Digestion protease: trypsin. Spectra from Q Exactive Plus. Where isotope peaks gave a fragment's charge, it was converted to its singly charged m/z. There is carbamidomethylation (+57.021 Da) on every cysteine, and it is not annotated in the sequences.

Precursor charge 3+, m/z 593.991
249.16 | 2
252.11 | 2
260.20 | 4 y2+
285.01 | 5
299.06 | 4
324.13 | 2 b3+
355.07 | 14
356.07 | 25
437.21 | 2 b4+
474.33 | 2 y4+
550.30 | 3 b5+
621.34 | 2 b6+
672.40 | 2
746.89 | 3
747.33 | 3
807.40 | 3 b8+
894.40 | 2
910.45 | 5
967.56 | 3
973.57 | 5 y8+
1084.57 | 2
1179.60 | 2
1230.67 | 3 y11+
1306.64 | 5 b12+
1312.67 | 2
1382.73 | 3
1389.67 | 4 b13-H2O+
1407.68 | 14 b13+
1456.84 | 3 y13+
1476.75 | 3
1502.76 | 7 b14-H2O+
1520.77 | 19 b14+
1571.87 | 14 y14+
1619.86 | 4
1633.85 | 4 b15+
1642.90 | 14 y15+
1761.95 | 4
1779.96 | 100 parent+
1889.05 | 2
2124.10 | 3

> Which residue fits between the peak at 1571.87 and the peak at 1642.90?
The separation is 71.03, consistent with alanine (A) at residue mass 71.04.

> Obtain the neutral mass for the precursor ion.
With 1.00728 as the proton mass, (m/z − 1.00728) × 3 = 1778.951 Da.

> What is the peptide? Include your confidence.
HADLLAADLDRDTLIK
Assignment confidence: very strong, 99%
Could also be: none

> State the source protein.
Nitrite reductase large subunit (HWQ14_06870, A0A7H8UC52), residues 716 to 731 (not unique: other genes encoding it, 1).

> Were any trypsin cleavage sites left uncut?
1 in total, after R11.